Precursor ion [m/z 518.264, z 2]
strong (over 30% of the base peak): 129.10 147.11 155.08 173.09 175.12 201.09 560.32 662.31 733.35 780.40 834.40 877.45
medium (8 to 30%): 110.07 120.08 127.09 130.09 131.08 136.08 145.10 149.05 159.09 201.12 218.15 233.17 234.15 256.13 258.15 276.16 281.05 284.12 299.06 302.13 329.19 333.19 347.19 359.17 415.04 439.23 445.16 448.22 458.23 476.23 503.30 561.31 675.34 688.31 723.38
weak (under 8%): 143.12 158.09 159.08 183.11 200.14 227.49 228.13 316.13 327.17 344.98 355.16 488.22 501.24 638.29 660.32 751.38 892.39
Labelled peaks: 175.12 y(1) | 503.30 y(5) | 560.32 y(6) | 723.38 y(7) | 780.40 y(8) | 877.45 y(9) | 439.23 y(9)^2+ | 159.08 b(1) | 256.13 b(2) | 158.09 y(1)-17 | 131.08 a(1) | 228.13 a(2) | 258.15 internal-GSL | 136.08 imm(Y)
Interpretation: [+57.0215]-TPGYGGSLAR
Reliability: highly likely
PTMs: carbamidomethylation on the N-terminus; Elemental formula: C44H70N14O15; Theoretical neutral mass: 1034.5145 Da; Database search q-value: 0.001; Observed mass: 1034.513 Da; Order not fixed by the main ion series: G6-A9

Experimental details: Digestion of the proteins employed trypsin. Instrument: Q Exactive HF; fragmentation: HCD.